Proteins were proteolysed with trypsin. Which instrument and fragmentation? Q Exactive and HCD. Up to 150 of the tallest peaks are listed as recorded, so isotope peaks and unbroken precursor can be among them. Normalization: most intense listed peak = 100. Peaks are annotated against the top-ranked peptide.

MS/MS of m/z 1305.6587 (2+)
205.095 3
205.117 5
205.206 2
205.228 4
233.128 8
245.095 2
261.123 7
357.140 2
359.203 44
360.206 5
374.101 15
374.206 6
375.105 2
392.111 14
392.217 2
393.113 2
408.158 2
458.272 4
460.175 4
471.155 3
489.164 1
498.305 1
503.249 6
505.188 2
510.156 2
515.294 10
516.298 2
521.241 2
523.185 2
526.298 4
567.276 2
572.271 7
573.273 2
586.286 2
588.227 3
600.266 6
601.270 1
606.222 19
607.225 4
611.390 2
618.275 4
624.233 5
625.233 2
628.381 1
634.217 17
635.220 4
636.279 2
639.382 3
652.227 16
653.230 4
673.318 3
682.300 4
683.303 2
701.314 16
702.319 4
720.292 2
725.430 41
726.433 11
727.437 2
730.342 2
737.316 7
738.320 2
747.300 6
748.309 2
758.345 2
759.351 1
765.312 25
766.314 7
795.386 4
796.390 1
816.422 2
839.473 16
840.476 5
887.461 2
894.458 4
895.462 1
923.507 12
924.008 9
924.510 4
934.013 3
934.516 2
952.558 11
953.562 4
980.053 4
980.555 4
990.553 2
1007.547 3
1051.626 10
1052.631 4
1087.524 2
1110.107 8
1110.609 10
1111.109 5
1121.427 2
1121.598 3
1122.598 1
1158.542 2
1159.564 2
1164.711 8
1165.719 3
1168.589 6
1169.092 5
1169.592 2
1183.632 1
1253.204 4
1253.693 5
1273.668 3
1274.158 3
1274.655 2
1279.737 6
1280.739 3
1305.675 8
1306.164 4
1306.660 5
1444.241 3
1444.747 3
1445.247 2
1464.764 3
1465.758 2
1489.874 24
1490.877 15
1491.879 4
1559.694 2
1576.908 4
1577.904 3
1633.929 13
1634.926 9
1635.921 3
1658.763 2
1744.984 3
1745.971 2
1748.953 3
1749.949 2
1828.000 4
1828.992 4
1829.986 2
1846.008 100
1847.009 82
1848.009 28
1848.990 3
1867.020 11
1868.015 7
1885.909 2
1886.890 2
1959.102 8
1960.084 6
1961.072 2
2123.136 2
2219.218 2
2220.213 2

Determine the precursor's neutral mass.
2609.303 Da. Working: subtract the proton mass 1.00728 from the m/z, then multiply by 2.

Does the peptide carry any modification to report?
Yes: oxidation on M3.

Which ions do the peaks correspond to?
359.203 y3 +PSR | 458.272 y4 +V | 515.294 y5 +G | 628.381 y6 +L | 725.430 y7 +P | 839.473 y8 +N | 952.558 y9 +L | 1051.626 y10 +V | 1164.711 y11 +I | 1279.737 y12 +D | 1576.908 y15 +TPV | 1633.929 y16 +G | 1748.953 y17 +D | 1846.008 y18 +P | 923.507 y18++ | 1959.102 y19 +L | 980.053 y19++ | 2219.218 y21 +PY | 1110.107 y21++ | 1183.632 y22++ +M(ox) | 392.111 b3 +EDM(ox) | 489.164 b4 +P | 652.227 b5 +Y | 765.312 b6 +L | 1559.694 b14 | 1658.763 b15 +V | 1828.000 y18-H2O | 374.101 b3-H2O | 471.155 b4-H2O | 588.227 b5-CH4SO | 634.217 b5-H2O | 701.314 b6-CH4SO | 747.300 b6-H2O | 624.233 a5 | 737.316 a6 | 1273.668 prec-CH4SO++ | 1305.675 prec++ | 233.128 int PY-CO | 245.095 int M(ox)P | 261.123 int PY | 374.206 int PYL | 408.158 int M(ox)PY | 521.241 int M(ox)PYL | 523.185 int DM(ox)PY | 567.276 int PDGTPV | 586.286 int PYLPD | 360.206 y3 13C | 375.105 b3-H2O 13C | 393.113 b3 13C | 516.298 y5 13C | 625.233 a5 13C | 635.220 b5-H2O 13C | 653.230 b5 13C | 702.319 b6-CH4SO 13C | 726.433 y7 13C | 727.437 y7 13C2 | 738.320 a6 13C | 748.309 b6-H2O 13C | 766.314 b6 13C | 840.476 y8 13C | 924.008 y18++ 13C | 924.510 y18++ 13C2 | 953.562 y9 13C | 980.555 y19++ 13C | 1052.631 y10 13C | 1110.609 y21++ 13C | 1111.109 y21++ 13C2 | 1165.719 y11 13C | 1274.158 prec-CH4SO++ 13C | 1274.655 prec-CH4SO++ 13C2 | 1280.739 y12 13C | 1306.164 prec++ 13C | 1306.660 prec++ 13C2 | 1577.904 y15 13C | 1634.926 y16 13C | 1635.921 y16 13C2 | 1749.949 y17 13C | 1828.992 y18-H2O 13C | 1829.986 y18-H2O 13C2 | 1847.009 y18 13C | 1848.009 y18 13C2 | 1848.990 y18 13C3 | 1960.084 y19 13C | 1961.072 y19 13C2 | 2220.213 y21 13C

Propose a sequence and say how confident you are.
- EDM(ox)PYLPDGTPVDIVLNPLGVPSR, 99%

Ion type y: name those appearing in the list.
y3, y4, y5, y6, y7, y8, y9, y10, y11, y12, y15, y16, y17, y18, y19, y21 and y22.